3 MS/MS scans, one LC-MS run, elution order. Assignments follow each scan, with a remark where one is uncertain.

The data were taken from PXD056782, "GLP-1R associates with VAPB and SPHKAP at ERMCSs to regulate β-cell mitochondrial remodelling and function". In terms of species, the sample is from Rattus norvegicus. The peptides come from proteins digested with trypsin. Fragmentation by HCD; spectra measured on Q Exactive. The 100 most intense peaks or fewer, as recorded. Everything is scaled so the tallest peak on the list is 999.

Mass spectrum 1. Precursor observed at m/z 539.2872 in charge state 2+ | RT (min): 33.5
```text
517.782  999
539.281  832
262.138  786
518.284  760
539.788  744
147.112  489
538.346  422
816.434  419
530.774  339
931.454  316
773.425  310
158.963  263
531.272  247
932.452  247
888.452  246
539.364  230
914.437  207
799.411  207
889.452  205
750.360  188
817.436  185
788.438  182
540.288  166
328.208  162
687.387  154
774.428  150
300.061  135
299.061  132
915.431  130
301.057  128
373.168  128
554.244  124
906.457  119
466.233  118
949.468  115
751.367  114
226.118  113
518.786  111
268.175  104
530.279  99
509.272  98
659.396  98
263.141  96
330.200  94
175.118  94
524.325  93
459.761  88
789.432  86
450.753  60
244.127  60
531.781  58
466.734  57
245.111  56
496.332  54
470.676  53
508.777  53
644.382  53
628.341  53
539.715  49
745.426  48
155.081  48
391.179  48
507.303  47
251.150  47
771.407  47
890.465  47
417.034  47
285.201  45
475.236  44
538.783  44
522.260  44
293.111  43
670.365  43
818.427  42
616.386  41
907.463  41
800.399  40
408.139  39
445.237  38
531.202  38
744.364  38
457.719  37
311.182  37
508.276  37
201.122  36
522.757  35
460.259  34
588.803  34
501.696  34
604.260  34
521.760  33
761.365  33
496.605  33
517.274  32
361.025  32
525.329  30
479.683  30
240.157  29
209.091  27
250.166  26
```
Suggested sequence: [+43.0058]-KRPVYEDK [85%]
Elemental formula: C47H76N14O15
Theoretical neutral mass: 1076.5615 Da
Observed mass: 1076.560 Da
Peak annotations: 147.112 is y1, 244.127 is y2-H2O, 245.111 is y2-NH3, 262.138 is y2, 263.141 is y2 isotope, 293.111 is internal YE, 311.182 is b2-NH3, 328.208 is b2, 373.168 is y3-H2O, 391.179 is y3, 408.139 is internal YED, 457.719 is b7-NH3^2, 466.233 is b7^2, 466.734 is b7^2 isotope, 496.332 is a4, 507.303 is b4-NH3, 524.325 is b4, 525.329 is b4 isotope, 530.279 is p-H2O^2, 530.774 is p-NH3^2, 531.272 is p-NH3^2 isotope, 539.281 is p^2, 539.788 is p^2 isotope, 540.288 is p^2 2nd isotope, 554.244 is y4, 604.260 is internal PVYED, 659.396 is a5, 670.365 is b5-NH3, 687.387 is b5, 750.360 is y6, 751.367 is y6 isotope, 788.438 is a6, 799.411 is b6-NH3, 816.434 is b6, 817.436 is b6 isotope, 888.452 is y7-H2O, 889.452 is y7-H2O isotope, 906.457 is y7, 907.463 is y7 isotope, 914.437 is b7-NH3, 931.454 is b7, 932.452 is b7 isotope

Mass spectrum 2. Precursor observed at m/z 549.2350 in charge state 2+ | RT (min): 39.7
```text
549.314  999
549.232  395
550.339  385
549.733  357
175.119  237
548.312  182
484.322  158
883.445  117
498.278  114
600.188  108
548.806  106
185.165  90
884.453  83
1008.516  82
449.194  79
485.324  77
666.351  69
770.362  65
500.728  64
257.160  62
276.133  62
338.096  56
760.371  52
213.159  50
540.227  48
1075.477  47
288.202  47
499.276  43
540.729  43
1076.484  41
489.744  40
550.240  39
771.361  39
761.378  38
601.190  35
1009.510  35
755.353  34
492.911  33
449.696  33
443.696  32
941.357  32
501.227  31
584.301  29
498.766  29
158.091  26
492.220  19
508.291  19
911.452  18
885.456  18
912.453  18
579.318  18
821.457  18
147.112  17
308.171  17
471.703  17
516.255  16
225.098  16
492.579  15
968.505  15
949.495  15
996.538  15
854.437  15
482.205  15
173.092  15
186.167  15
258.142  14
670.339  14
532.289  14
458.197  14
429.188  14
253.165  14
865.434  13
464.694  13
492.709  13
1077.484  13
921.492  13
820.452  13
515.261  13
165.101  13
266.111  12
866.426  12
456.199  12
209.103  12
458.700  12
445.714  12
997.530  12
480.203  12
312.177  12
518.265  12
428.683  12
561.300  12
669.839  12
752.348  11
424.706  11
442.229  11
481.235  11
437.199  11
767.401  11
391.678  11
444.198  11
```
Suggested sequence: AEDFDHVSR plus a sodium ion in place of a proton (+21.982 Da), site not determined [90%]
Observed mass: 1096.455 Da
Peak annotations: 158.091 is y1-NH3, 173.092 is a2, 175.119 is y1, 338.096 is b3, 449.194 is y7^2, 449.696 is y7^2 isotope, 498.278 is y4, 540.227 is p-H2O^2, 540.729 is p-H2O^2 isotope, 549.232 is p^2, 549.733 is p^2 isotope, 550.240 is p^2 2nd isotope, 600.188 is b5, 601.190 is b5 isotope, 760.371 is y6, 761.378 is y6 isotope

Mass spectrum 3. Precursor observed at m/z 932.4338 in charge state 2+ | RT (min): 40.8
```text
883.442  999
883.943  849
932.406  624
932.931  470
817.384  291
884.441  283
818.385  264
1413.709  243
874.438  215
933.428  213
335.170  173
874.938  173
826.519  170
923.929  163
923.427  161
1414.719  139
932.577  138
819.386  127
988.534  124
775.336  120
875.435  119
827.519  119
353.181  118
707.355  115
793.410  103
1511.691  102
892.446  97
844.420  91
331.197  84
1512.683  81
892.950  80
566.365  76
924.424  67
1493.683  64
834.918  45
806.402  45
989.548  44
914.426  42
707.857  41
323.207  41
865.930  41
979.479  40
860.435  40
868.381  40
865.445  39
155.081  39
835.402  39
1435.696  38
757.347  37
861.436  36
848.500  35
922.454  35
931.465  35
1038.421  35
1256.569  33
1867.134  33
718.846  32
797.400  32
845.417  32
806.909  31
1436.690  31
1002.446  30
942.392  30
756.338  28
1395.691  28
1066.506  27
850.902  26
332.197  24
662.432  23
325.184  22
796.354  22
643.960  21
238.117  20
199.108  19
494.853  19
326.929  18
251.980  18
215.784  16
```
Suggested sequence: PGPTPSATNVGSSGRS[+79.9663]PSK [70%]; PGPTPSATNVGSS[+79.9663]GRSPSK [15%]
Protein: Protein transport protein Sec61 subunit beta (Sec61b, F7F271)
Observed mass: 1862.853 Da
Peak annotations (best match): 155.081 is b2, 199.108 is internal PT, 325.184 is a4, 331.197 is y3, 335.170 is b4-H2O, 353.181 is b4, 707.355 is y15-H3PO4^2, 707.857 is y15-H3PO4^2 isotope, 756.338 is y15^2, 806.402 is y17-H3PO4^2, 806.909 is y17-H3PO4^2 isotope, 834.918 is y18-H3PO4^2, 844.420 is y9-H3PO4, 845.417 is y9-H3PO4 isotope, 883.442 is p-H3PO4^2, 883.943 is p-H3PO4^2 isotope, 884.441 is p-H3PO4^2 2nd isotope, 922.454 is b10, 923.427 is p-H2O^2, 923.929 is p-H2O^2 isotope, 924.424 is p-H2O^2 2nd isotope, 942.392 is y9, 979.479 is b11, 1066.506 is b12, 1256.569 is y12, 1413.709 is y15-H3PO4, 1414.719 is y15-H3PO4 isotope, 1435.696 is b16-H3PO4, 1436.690 is b16-H3PO4 isotope, 1493.683 is y15-H2O, 1511.691 is y15, 1512.683 is y15 isotope